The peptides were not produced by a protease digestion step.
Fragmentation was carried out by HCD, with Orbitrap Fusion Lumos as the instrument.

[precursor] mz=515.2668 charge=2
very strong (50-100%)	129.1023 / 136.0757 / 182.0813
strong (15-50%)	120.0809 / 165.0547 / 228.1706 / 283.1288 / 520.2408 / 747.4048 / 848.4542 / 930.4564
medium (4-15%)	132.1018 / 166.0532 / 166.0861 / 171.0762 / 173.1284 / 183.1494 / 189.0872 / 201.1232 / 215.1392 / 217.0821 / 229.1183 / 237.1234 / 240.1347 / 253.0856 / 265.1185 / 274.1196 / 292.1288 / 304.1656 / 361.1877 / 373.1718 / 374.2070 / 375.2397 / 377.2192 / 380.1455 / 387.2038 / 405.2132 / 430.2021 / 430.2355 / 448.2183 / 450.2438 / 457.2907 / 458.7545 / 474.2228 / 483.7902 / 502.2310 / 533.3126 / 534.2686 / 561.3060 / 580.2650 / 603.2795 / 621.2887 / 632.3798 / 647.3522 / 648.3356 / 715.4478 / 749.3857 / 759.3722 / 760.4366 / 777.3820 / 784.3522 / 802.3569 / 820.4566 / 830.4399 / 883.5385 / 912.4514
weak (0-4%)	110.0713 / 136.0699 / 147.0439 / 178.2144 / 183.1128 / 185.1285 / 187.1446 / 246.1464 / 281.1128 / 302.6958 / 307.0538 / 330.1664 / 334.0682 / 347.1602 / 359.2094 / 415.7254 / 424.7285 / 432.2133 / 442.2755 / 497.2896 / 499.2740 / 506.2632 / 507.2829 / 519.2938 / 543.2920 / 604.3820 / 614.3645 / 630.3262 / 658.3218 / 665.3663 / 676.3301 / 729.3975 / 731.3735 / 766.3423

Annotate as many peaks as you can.
y1+ +Y (182.0813); y2+ +T (283.1288); y7+ (802.3569); y8+ +K (930.4564); b2+ +VK (228.1706); b3+ +F (375.2397); b5+ +GS (519.2938); b6+ +L (632.3798); b7+ +D (747.4048); b7++ (374.2070); b8+ +T (848.4542); b8++ (424.7285); y2-H2O+ (265.1185); y3-H2O+ (380.1455); y5-H2O+ (580.2650); y7-H2O+ (784.3522); y8-H2O+ (912.4514); b6-H2O+ (614.3645); b7-H2O+ (729.3975); b8-H2O+ (830.4399); b8-H2O++ (415.7254); a6+ (604.3820); a8+ (820.4566); precursor-H2O++ (506.2632); internal SL-CO (173.1284); internal SL-H2O (183.1128); internal DT-CO (189.0872); internal SL (201.1232); internal DT (217.0821); internal LD (229.1183); internal FGS-H2O (274.1196); internal FGS (292.1288); internal LDT (330.1664); internal GSLD (373.1718); internal FGSL (405.2132); immonium F (120.0809); immonium Y (136.0757)

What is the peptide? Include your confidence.
VKFGSLDTY (very strong, 99%)

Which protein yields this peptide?
Tyrosine-protein kinase JAK2 (JAK2, O60674), residues 629 to 637.

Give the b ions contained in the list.
b2, b3, b5, b6, b7 and b8.

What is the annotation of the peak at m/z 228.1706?
At m/z 228.1706: b2+, corresponding to the first 2 residues (VK), charge 1+.